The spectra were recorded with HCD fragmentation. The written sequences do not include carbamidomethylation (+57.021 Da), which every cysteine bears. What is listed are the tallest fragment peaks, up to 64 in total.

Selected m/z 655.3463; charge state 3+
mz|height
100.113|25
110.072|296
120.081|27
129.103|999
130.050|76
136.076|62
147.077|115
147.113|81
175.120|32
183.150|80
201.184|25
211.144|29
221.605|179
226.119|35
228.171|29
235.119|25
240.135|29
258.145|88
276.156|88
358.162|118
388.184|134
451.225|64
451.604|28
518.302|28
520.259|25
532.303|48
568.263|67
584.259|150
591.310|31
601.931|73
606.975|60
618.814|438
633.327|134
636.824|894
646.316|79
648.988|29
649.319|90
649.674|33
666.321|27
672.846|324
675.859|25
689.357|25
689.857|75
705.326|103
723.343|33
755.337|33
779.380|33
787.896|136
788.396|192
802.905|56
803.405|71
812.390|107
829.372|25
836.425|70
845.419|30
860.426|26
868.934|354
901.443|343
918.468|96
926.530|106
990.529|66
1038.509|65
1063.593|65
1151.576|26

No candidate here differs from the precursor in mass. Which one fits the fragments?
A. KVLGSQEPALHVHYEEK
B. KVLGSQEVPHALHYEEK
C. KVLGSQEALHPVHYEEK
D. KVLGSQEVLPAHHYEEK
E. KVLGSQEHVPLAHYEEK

KVLGSQEALHPVHYEEK (C).

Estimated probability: 99%
Fragment ions:
- 110.072: immonium H
- 129.103: y1-H2O
- 136.076: immonium Y
- 147.113: y1
- 211.144: b2-NH3
- 228.171: b2
- 258.145: y2-H2O
- 276.156: y2
- 451.225: y7²⁺
- 532.303: b10²⁺
- 568.263: y4
- 649.674: prec-NH3³⁺
- 705.326: y5
- 755.337: int PVHYEE
- 812.390: y14²⁺
- 836.425: b15-NH3²⁺
- 860.426: y15-NH3²⁺
- 868.934: y15²⁺
- 901.443: y7
- 918.468: y16²⁺
- 926.530: b9
- 1038.509: y8
- 1063.593: b10
- 1151.576: y9